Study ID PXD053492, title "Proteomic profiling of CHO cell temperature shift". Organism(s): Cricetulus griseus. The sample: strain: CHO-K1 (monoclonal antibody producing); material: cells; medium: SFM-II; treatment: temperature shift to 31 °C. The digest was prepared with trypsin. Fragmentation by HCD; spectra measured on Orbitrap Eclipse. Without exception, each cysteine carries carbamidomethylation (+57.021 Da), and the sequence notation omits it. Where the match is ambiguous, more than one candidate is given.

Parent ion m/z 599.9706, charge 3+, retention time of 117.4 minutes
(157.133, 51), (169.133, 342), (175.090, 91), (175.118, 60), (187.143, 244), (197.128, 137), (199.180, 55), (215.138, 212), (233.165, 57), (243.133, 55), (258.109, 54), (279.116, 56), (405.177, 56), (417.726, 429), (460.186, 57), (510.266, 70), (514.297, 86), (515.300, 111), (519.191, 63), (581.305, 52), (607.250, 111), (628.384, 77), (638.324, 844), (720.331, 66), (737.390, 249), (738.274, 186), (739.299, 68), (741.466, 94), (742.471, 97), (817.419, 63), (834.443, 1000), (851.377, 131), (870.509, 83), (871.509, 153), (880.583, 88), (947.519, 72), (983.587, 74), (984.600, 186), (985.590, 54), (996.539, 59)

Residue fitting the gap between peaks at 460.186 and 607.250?
Difference 147.064, in line with phenylalanine (F) (residue mass 147.068).

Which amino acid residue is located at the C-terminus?
Arginine, i.e. R.

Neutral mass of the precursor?
1796.890 Da, which is the difference m/z − 1.00728 multiplied by 3.

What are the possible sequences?
AMQEFMILPVGASTFR 0.99

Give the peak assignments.
169.133 internal PV-CO, 175.090 a(2), 175.118 y(1), 197.128 internal PV, 258.109 internal QE, 279.116 internal FM, 405.177 internal QEF, 417.726 y(8)(2+), 460.186 b(4), 510.266 y(4), 581.305 y(5), 607.250 b(5), 638.324 y(6), 737.390 y(7), 817.419 y(8)-NH3, 834.443 y(8), 851.377 b(7), 947.519 y(9)

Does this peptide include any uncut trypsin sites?
None were missed.

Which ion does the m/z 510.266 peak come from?
m/z 510.266 is due to y(4), that is, the last 4 residues (STFR), charge 1+.